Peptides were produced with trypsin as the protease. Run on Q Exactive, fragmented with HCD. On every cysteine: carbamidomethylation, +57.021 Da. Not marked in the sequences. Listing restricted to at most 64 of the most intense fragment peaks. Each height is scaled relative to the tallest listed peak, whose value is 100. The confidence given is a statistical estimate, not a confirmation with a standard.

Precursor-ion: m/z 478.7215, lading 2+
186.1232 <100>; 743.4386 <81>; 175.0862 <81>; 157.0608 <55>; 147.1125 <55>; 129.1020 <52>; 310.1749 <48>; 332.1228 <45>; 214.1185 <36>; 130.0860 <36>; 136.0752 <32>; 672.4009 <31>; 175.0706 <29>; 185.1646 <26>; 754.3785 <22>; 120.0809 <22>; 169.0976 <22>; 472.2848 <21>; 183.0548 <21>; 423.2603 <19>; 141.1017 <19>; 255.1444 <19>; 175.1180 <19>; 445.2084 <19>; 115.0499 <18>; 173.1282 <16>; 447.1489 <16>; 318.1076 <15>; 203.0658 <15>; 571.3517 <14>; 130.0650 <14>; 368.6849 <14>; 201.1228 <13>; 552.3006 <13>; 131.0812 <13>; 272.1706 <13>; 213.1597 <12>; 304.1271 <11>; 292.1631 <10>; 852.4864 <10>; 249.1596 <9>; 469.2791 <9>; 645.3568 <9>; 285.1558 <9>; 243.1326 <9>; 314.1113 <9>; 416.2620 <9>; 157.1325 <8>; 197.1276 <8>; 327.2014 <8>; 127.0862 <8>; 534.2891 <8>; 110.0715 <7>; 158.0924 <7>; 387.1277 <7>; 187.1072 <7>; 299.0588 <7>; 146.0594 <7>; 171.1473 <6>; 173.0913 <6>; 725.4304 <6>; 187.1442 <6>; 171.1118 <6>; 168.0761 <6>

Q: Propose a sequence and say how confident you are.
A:
  SDW[Oxidation]EIYK: fairly confident

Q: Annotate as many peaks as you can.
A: 147.11 is y1 +K, 310.17 is y2 +Y, 423.26 is y3 +I, 552.30 is y4 +E, 754.38 is y5 +W[Oxidation], 203.07 is b2 +SD, 129.10 is y1-H2O, 130.09 is y1-NH3, 292.16 is y2-H2O, 534.29 is y4-H2O, 368.68 is y5-H2O^2+, 387.13 is b3-H2O, 175.07 is a2, 445.21 is internal W[Oxidation]EI, 447.15 is internal DW[Oxidation]E, 136.08 is imm(Y)

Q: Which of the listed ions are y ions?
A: y1, y2, y3, y4 and y5.

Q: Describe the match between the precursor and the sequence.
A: theoretical_mz=478.7216; error=-0.3 ppm.